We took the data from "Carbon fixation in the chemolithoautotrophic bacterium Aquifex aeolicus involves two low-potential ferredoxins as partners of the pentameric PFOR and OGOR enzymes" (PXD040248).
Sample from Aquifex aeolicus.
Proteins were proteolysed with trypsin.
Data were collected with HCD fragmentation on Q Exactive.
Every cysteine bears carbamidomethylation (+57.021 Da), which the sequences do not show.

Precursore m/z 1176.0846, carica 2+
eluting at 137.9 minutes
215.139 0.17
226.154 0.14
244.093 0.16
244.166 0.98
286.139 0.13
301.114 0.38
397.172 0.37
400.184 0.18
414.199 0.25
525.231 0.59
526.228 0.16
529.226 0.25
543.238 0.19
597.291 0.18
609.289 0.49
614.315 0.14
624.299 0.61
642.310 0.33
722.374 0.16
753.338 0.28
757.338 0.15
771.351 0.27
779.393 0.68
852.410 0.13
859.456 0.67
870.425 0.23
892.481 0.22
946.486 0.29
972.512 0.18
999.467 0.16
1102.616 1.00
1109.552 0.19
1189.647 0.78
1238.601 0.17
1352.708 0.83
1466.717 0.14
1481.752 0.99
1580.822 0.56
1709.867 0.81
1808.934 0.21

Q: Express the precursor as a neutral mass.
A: By the relation M = (m/z − 1.00728) × 2, M is 2350.155 Da.

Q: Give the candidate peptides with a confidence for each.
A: EIGDQVEVEYSPLLGLSYDPK
ID confidence: almost certain, 99%
Not ruled out: -

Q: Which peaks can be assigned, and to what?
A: 244.166 -> y2, 609.289 -> y5, 722.374 -> y6, 779.393 -> y7, 892.481 -> y8, 1102.616 -> y10, 1189.647 -> y11, 1352.708 -> y12, 1481.752 -> y13, 1580.822 -> y14, 1709.867 -> y15, 1808.934 -> y16, 543.238 -> b5, 642.310 -> b6, 771.351 -> b7, 870.425 -> b8, 999.467 -> b9, 226.154 -> y2-H2O, 397.172 -> b4-H2O, 525.231 -> b5-H2O, 624.299 -> b6-H2O, 753.338 -> b7-H2O, 852.410 -> b8-H2O, 215.139 -> a2, 614.315 -> a6, 244.093 -> int. DQ, 286.139 -> int. IGD, 301.114 -> int. GDQ, 400.184 -> int. GDQV, 414.199 -> int. IGDQ

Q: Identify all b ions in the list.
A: b5, b6, b7, b8 and b9.

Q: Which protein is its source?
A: Uncharacterized protein aq_1176 (aq_1176, O67237), residues 35 to 55.

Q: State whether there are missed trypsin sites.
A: Missed sites: 0.

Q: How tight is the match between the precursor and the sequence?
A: The m/z should be 1176.0863 in theory, so the error is -1.4 ppm.